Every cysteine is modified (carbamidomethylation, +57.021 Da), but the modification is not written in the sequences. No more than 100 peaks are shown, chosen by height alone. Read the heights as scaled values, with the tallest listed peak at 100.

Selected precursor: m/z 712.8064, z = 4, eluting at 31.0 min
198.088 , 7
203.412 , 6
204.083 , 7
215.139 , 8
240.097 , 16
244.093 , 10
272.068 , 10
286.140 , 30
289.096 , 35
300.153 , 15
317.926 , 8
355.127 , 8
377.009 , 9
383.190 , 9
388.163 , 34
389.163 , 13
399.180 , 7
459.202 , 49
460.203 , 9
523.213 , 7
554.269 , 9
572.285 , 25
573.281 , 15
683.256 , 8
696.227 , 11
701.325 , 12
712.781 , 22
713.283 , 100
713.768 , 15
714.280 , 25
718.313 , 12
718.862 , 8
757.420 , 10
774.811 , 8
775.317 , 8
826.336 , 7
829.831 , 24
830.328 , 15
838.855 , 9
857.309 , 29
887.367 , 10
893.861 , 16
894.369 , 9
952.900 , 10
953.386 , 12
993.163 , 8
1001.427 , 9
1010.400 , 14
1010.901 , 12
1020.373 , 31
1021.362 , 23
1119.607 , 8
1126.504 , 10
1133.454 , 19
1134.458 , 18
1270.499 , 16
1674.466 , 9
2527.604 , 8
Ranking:
1. CQVALEQDTQQNYHIYSSCTCDK	0.99
Modified residues: only the fixed ones
Explained intensity: 48%
Cleavages seen: 13 of 22
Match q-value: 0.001
Measured neutral mass: 2847.196 Da
Assigned peaks: {"244.093": "int QD", "272.068": "b2-17", "289.096": "b2", "388.163": "b3", "389.163": "b3 iso1", "459.202": "b4", "460.203": "b4 iso1", "523.213": "y4", "554.269": "b5-18", "572.285": "b5", "683.256": "y5", "701.325": "b6", "829.831": "y13-17(2+)", "830.328": "y13-17(2+) iso1", "857.309": "y7", "893.861": "y14-17(2+)", "894.369": "y14-17(2+) iso1", "952.900": "y15(2+)", "1010.400": "y16(2+)", "1010.901": "y16(2+) iso1", "1020.373": "y8", "1133.454": "y9", "1134.458": "y9 iso1", "1270.499": "y10"}

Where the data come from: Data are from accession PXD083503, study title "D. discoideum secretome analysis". Species of origin: Dictyostelium discoideum. Sample conditions: material: culture supernatant (secretome); treatment: starvation; time: 6 h; medium: phosphate buffer-sorbitol with 100 µM CaCl2. The protease used was trypsin. Spectra were acquired on Q Exactive.